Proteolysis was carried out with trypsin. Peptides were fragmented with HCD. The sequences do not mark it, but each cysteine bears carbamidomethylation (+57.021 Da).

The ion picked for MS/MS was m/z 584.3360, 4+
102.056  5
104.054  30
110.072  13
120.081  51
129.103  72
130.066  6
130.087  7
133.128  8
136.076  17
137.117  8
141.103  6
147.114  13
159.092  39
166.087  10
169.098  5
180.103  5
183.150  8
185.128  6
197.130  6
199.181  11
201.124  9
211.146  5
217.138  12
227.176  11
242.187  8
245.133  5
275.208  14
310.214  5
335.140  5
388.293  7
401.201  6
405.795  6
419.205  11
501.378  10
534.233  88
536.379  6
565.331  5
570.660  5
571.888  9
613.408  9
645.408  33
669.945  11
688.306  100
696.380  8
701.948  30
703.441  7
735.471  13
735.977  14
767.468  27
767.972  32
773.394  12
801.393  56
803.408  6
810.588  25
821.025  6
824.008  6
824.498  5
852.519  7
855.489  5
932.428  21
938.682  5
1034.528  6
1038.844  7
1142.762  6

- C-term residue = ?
  Residue: lysine (K).

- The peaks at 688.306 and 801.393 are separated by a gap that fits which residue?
  The residue mass of leucine or isoleucine (L/I) is 113.084, which matches the gap of 113.087.

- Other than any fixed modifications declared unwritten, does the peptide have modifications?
  Yes. Mods: oxidation on M10.

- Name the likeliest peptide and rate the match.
  RFDDPGLMLM[+15.9949]GFKPLVLLKK
Confidence: very strong, 99%
Competing matches: n/a

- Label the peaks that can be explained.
  104.054 → imm M
120.081 → imm F
129.103 → y1-18
130.087 → y1-17
147.114 → y1
183.150 → int. PL-28
199.181 → int. LL-28
211.146 → int. PL
217.138 → int. LM-28
227.176 → int. LL
242.187 → int. LK
245.133 → int. LM
275.208 → y2
310.214 → int. PLV
388.293 → y3
401.201 → b7^2+
405.795 → y7^2+
419.205 → b3
501.378 → y4
534.233 → b4
536.379 → int. PLVLL
571.888 → y10^2+
613.408 → y11-64^2+
645.408 → y11^2+
669.945 → y12-64^2+
688.306 → b6
701.948 → y12^2+
735.471 → y13-64^2+
735.977 → y13-64^2+ 13C
767.468 → y13^2+
767.972 → y13^2+ 13C
773.394 → a7
801.393 → b7
810.588 → y7
824.008 → y14^2+
852.519 → y15^2+
932.428 → b8
938.682 → y8
1142.762 → y10

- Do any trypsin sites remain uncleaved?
  n = 2; after R1 and K19.

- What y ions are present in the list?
  y1, y2, y3, y4, y7, y8, y10, y11, y12, y13, y14 and y15.